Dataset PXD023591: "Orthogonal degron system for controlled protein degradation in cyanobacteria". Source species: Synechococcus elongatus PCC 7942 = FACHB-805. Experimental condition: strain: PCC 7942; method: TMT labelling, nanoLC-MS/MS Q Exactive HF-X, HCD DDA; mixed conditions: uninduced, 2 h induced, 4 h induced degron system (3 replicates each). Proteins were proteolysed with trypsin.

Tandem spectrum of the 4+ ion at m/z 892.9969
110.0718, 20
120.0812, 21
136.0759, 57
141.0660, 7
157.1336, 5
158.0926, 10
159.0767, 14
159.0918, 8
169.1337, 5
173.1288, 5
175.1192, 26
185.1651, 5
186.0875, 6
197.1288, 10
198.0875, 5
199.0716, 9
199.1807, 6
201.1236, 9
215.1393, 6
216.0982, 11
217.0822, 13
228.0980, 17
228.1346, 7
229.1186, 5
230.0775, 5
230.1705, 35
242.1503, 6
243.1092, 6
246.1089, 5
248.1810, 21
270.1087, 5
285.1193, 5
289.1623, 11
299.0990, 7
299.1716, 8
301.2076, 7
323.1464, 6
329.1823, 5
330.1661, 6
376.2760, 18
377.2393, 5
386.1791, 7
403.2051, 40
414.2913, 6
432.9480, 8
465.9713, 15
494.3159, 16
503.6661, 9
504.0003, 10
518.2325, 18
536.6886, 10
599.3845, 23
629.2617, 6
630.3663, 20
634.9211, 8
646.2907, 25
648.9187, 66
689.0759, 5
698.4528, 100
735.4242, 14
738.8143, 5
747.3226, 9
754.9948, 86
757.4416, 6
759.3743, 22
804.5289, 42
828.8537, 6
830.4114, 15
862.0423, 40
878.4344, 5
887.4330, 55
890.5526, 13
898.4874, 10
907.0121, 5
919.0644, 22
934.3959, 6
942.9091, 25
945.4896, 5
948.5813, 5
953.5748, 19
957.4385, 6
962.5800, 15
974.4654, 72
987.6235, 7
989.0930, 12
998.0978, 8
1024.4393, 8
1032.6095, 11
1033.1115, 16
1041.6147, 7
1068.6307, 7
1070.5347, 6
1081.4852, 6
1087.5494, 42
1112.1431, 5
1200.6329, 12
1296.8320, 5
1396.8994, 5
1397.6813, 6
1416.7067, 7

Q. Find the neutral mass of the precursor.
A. 3567.958 Da, the result of (m/z minus 1.00728) times 4.

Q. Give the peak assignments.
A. 141.0660 -> int. SA-H2O, 158.0926 -> y1-NH3, 159.0767 -> int. SA, 173.1288 -> int. LS-CO, 175.1192 -> y1, 197.1288 -> int. LT-H2O, 198.0875 -> int. GSA-H2O, 199.0716 -> int. TD-H2O, 201.1236 -> int. LS, 215.1393 -> int. LT, 216.0982 -> int. GSA, 217.0822 -> int. TD, 228.0980 -> int. SAS-H2O, 230.0775 -> int. DN, 230.1705 -> cleaved tag, 242.1503 -> int. LQ, 246.1089 -> int. SAS, 289.1623 -> y2, 301.2076 -> b1, 329.1823 -> int. LSGA, 330.1661 -> int. LTD, 386.1791 -> y3-NH3, 403.2051 -> y3, 414.2913 -> b2, 494.3159 -> b5^2, 518.2325 -> y4, 599.3845 -> b7^2, 629.2617 -> y5-NH3, 630.3663 -> b4, 646.2907 -> y5, 648.9187 -> b8^2, 698.4528 -> b9^2, 754.9948 -> b10^2, 759.3743 -> y6, 804.5289 -> b11^2, 830.4114 -> y7, 862.0423 -> b12^2, 887.4330 -> y8, 890.5526 -> b13^2, 919.0644 -> b14^2, 953.5748 -> b15-H2O^2, 957.4385 -> y9-NH3, 962.5800 -> b15^2, 974.4654 -> y9, 987.6235 -> b5, 989.0930 -> b16-H2O^2, 998.0978 -> b16^2, 1032.6095 -> b17-H2O^2, 1033.1115 -> b17-H2O^2 M+1, 1041.6147 -> b17^2, 1087.5494 -> y10, 1112.1431 -> b19-NH3^2, 1200.6329 -> y11, 1296.8320 -> b8, 1416.7067 -> y13

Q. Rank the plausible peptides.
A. [TMT6plex]-ALTDK[TMT6plex]PLVVLVDGGSASASEILSGALQDNNR (prob. 0.99)

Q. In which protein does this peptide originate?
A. Carboxyl-terminal-processing protease (Synpcc7942_0712, Q31QC5), residues 301 to 331.

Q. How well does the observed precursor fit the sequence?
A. We calculate m/z 892.9951, so the error is +2.0 ppm.

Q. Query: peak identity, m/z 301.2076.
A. The peak at m/z 301.2076 comes from b1, that is, the first residue (A), charge 1+.